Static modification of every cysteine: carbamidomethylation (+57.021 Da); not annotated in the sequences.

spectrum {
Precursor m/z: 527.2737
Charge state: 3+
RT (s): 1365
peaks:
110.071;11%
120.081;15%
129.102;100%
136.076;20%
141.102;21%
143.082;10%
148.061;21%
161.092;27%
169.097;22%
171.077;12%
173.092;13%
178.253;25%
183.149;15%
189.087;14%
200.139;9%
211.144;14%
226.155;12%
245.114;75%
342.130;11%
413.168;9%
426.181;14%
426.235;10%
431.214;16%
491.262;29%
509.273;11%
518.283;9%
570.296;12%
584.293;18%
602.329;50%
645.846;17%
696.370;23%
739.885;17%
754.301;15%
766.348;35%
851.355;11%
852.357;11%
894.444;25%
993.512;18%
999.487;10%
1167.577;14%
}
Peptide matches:
* TSTSPIVKSFNRNE | high
Modified residues: none
Formula: C67H110N20O24
Calculated mass: 1578.8002 Da
Mass error: -0.6 ppm
Explained intensity: 33%
Backbone bonds with an ion: 8 of 13
Cleavage: one end was not made by the enzyme
Order taken from the database: P5-I6, S9-N13
Ions assigned: [(602.329, "y10²⁺"), (766.348, "y6"), (161.092, "a2"), (894.444, "y7"), (696.370, "y12²⁺"), (148.061, "y1"), (993.512, "y8"), (645.846, "y11²⁺"), (739.885, "y13²⁺"), (120.081, "immonium F"), (189.087, "b2"), (171.077, "b2-H2O")]

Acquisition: The analysed material came from Homo sapiens. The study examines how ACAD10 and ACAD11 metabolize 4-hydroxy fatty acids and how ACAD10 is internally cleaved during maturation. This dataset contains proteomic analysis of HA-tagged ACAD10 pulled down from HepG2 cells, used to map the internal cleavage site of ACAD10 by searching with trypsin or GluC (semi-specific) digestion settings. Sample conditions: material: cell lysate affinity pull-down; extract: anti-HA pull-down. The proteins underwent Glu-C digestion. Recorded with HCD fragmentation (instrument: Orbitrap Fusion Lumos).